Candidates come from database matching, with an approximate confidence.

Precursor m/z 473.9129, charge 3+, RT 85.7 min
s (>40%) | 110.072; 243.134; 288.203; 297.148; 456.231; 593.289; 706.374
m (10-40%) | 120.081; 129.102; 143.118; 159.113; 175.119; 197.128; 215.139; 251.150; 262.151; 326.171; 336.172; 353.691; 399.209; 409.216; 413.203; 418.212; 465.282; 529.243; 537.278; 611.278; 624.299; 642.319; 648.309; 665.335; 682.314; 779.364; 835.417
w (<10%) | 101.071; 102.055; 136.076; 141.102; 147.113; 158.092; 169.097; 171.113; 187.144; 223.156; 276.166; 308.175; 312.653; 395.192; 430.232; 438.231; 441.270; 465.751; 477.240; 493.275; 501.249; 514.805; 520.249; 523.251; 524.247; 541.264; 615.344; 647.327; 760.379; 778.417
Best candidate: [+26.0157]-LGESQTLQQFSR
How sure: highly likely
Mods: an acetaldehyde adduct on the N-terminus | Calculated mass: 1418.7154 Da | Mass error: +1.0 ppm | Share of listed intensity explained: 28% | Cleavages seen: 10 of 11 | Species: Mus musculus | Order taken from the database: L1-G2
Marked peaks: 101.071 (immonium Q), 102.055 (immonium E), 120.081 (immonium F), 158.092 (y1-NH3+), 175.119 (y1+), 197.128 (b2+), 262.151 (y2+), 326.171 (b3+), 395.192 (b4-H2O+), 409.216 (y3+), 413.203 (b4+), 430.232 (int SQTL), 520.249 (y4-NH3+), 523.251 (b5-H2O+), 537.278 (y4+), 541.264 (b5+), 624.299 (b6-H2O+), 647.327 (y5-H2O+), 648.309 (y5-NH3+), 665.335 (y5+), 778.417 (y6+)

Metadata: The biological source of the sample is Mus musculus. Digestion was done with trypsin. For these measurements the instrument was Q Exactive Plus.